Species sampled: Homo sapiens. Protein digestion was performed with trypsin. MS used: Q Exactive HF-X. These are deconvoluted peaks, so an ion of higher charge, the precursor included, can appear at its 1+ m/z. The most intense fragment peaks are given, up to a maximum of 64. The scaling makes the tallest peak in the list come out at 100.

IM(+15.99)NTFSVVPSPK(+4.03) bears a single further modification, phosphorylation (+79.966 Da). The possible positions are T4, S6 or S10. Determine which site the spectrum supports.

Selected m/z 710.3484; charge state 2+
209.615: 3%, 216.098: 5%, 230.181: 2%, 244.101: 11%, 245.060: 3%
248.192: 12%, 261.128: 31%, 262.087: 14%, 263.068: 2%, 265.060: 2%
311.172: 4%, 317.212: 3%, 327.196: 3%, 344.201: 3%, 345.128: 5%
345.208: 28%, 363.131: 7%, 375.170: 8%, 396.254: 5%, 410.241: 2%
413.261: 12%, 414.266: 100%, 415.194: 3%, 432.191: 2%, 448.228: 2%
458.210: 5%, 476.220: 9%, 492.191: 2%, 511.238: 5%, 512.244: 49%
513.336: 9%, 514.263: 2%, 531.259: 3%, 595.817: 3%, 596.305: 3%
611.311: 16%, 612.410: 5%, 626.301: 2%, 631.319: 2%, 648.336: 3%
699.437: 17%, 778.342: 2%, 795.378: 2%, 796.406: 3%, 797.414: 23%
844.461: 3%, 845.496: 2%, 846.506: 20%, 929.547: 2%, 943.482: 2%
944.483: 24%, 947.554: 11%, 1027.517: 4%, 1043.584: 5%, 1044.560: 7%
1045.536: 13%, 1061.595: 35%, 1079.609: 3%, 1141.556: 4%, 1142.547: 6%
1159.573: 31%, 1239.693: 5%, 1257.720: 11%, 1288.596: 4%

S10 is the modified position, so the peptide reads IM(+15.99)NTFSVVPS(+79.97)PK(+4.03). A modification at S10 accounts for y3 at 415.194, y4 at 512.244 and y5 at 611.311, whereas one at S6 does not. Evidence: y4 at 512.244, y7 at 797.414 and y8 at 944.483. Fits S10. Does not fit T4.

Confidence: 99%
Fragment assignments: 248.192 y2, 415.194 y3, 512.244 y4, 611.311 y5, 797.414 y7, 944.483 y8, 1045.536 y9, 1159.573 y10, 261.128 b2, 375.170 b3, 476.220 b4, 230.181 y2-H2O, 317.212 y3-H3PO4, 414.266 y4-H3PO4, 513.336 y5-H3PO4, 612.410 y6-H3PO4, 699.437 y7-H3PO4, 846.506 y8-H3PO4, 947.554 y9-H3PO4, 1027.517 y9-H2O, 514.263 y9-H2O++, 1061.595 y10-H3PO4, 1141.556 y10-H2O, 1142.547 y10-NH3, 1288.596 y11-H2O, 311.172 b3-CH4SO, 458.210 b4-H2O, 844.461 b8-CH4SO, 448.228 a4, 216.098 internal NT, 262.087 internal M(+15.99)N, 265.060 internal PS(+79.97), 345.128 internal M(+15.99)NT-H2O, 363.131 internal M(+15.99)NT